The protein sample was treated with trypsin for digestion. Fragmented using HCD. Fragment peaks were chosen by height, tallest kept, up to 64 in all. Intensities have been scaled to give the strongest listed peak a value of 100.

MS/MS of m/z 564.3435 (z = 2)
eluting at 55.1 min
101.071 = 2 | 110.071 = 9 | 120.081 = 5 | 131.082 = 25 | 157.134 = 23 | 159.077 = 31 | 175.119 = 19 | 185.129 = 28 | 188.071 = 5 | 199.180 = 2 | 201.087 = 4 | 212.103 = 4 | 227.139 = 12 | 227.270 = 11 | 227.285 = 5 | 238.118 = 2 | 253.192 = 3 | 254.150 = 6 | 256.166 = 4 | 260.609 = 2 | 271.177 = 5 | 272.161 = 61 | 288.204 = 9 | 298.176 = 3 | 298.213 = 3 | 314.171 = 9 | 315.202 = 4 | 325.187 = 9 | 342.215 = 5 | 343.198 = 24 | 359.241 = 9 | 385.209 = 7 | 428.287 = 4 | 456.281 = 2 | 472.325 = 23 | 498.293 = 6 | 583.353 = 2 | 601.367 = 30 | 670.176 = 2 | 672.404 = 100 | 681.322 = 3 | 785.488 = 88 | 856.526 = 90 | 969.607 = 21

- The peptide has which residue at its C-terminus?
  Arginine (R)

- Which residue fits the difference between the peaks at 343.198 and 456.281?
  The observed gap, 113.083, agrees with the residue mass of leucine or isoleucine (L/I), 113.084.

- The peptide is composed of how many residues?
  It contains 11 residues.

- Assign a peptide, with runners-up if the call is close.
  SALALAELAIR (99%)

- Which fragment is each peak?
  131.082 a(2) | 157.134 AL-CO internal | 159.077 b(2) | 175.119 y(1) | 185.129 AL internal | 201.087 AE internal | 254.150 b(3)-H2O | 256.166 ALA internal | 271.177 y(2)-NH3 | 272.161 b(3) | 288.204 y(2) | 298.213 LAL internal | 314.171 LAE internal | 315.202 a(4) | 325.187 b(4)-H2O | 342.215 y(3)-NH3 | 343.198 b(4) | 359.241 y(3) | 385.209 ALAE internal | 428.287 a(5) | 456.281 b(5) | 472.325 y(4) | 583.353 y(5)-H2O | 601.367 y(5) | 672.404 y(6) | 785.488 y(7) | 856.526 y(8) | 969.607 y(9)

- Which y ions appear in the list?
  y1, y2, y3, y4, y5, y6, y7, y8 and y9.

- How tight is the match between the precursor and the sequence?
  The m/z should be 564.3428 in theory, so the error is +1.3 ppm.

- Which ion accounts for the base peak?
  The signal at m/z 672.404 is annotated y(6): the last 6 residues (AELAIR), charge 1+.